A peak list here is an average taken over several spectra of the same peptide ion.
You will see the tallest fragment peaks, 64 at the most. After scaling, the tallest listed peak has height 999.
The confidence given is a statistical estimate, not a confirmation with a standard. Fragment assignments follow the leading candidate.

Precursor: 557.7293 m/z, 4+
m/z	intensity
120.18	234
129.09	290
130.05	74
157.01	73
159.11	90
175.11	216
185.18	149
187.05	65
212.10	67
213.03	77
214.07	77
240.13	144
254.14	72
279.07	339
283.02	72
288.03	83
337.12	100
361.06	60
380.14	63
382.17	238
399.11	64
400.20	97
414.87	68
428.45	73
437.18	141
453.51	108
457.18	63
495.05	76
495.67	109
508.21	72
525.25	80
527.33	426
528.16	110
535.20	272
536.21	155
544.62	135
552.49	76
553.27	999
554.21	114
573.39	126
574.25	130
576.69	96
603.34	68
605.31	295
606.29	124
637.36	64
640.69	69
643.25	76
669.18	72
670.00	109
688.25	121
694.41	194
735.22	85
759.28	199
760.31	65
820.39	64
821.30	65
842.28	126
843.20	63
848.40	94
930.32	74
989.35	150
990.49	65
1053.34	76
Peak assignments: y1 175.11, y3 437.18, y4 574.25, y5 688.25, y6 759.28, y6²⁺ 380.14, y8 1053.34, y8²⁺ 527.33, y10²⁺ 605.31, y11²⁺ 640.69, y12²⁺ 669.18, b13²⁺ 735.22, y1-H2O 157.01, b8-H2O 930.32, y9²⁺ or y15³⁺ 576.69, precursor-H2O⁴⁺ 553.27, immonium F 120.18, y6+i 760.31
Match: EC[+57.0215]PNTEC[+57.0215]GAGVFM[+15.9949]ANHFDR (99%)
Elemental formula: C91H134N28O32S3
Theoretical neutral mass: 2226.8881 Da
Intensity explained: 40%
Cleavages seen: 9 of 18
From protein: Ubiquitin-ribosomal protein eS31 fusion protein (UBF9, P27923)
Residues: 121-139
Protein's organism: Zea mays
Order taken from the database: E1-C7, G10-V11, F12-M13, F17-D18

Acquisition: Sampled organism(s): Zea mays. MS/MS fragmentation: HCD. Expect fragment mass errors of up to 0.5 m/z.